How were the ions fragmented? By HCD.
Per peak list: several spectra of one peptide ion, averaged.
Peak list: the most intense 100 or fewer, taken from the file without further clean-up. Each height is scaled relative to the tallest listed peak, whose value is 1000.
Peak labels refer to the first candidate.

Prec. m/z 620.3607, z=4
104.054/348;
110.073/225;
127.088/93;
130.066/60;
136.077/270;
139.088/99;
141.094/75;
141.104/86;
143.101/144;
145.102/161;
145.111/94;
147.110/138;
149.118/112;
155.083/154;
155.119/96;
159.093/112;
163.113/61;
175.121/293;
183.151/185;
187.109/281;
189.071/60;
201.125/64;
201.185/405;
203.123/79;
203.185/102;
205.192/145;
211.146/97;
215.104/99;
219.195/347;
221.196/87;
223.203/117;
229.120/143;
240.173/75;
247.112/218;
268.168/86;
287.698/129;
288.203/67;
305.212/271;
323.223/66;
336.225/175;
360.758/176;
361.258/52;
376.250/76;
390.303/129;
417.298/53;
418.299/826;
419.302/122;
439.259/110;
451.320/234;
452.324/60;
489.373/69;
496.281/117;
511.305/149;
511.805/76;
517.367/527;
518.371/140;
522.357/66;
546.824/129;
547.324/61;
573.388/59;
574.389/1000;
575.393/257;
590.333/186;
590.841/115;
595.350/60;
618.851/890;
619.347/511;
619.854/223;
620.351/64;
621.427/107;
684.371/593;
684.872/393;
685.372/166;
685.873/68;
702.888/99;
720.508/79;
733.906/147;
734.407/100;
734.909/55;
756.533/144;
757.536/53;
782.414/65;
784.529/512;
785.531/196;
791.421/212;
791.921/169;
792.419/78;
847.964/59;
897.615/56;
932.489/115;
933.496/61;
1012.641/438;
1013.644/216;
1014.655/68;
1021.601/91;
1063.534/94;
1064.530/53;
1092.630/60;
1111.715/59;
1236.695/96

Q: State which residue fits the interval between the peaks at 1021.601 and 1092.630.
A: It works out to 71.029, which fits alanine (A) (residue mass 71.037).

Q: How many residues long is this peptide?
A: Number of residues: 18.

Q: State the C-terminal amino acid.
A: The residue is arginine (R).

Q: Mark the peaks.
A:
m/z 574.39: b3
m/z 418.30: b1
m/z 684.37: y10^2+
m/z 517.37: b2
m/z 784.53: b5
m/z 1012.64: b7
m/z 684.87: y10^2+ iso1
m/z 104.05: imm(M)
m/z 175.12: y1
m/z 187.11: internal DV-CO
m/z 305.21: whole tag
m/z 575.39: b3 iso1
m/z 1013.64: b7 iso1
m/z 791.42: y12^2+
m/z 785.53: b5 iso1
m/z 590.33: y8^2+
m/z 183.15: internal PL-CO
m/z 360.76: y3^2+
m/z 791.92: y12^2+ iso1
m/z 685.37: y10^2+ iso2
m/z 155.08: internal GP
m/z 511.31: y6^2+
m/z 733.91: y11^2+
m/z 756.53: a5
m/z 229.12: internal ID
m/z 518.37: b2 iso1
m/z 546.82: y7^2+
m/z 390.30: a1
m/z 419.30: b1 iso1
m/z 590.84: y8^2+ iso1
m/z 439.26: internal PLID
m/z 734.41: y11^2+ iso1
m/z 215.10: internal DV
m/z 211.15: internal PL
m/z 1236.70: y9
m/z 127.09: internal GP-CO
m/z 1021.60: y6
m/z 268.17: internal GPL
m/z 720.51: y3
m/z 792.42: y12^2+ iso2
m/z 511.81: y6^2+ iso1
m/z 489.37: a2
m/z 685.87: y10^2+ iso3
m/z 1014.66: b7 iso2
m/z 782.41: y12-H2O^2+
m/z 201.13: internal ID-CO
m/z 547.32: y7^2+ iso1
m/z 1092.63: y7
m/z 189.07: internal MG
m/z 847.96: y13^2+
m/z 1111.72: b8
m/z 897.62: b6
m/z 734.91: y11^2+ iso2
m/z 757.54: a5 iso1
m/z 361.26: y3^2+ iso1

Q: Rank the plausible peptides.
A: [iTRAQ8plex]-LVGPLIDVMGSAGEDLK[iTRAQ8plex]R [secure]

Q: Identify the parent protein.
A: Alanine--tRNA ligase (alaS, P00957), residues 334 to 351.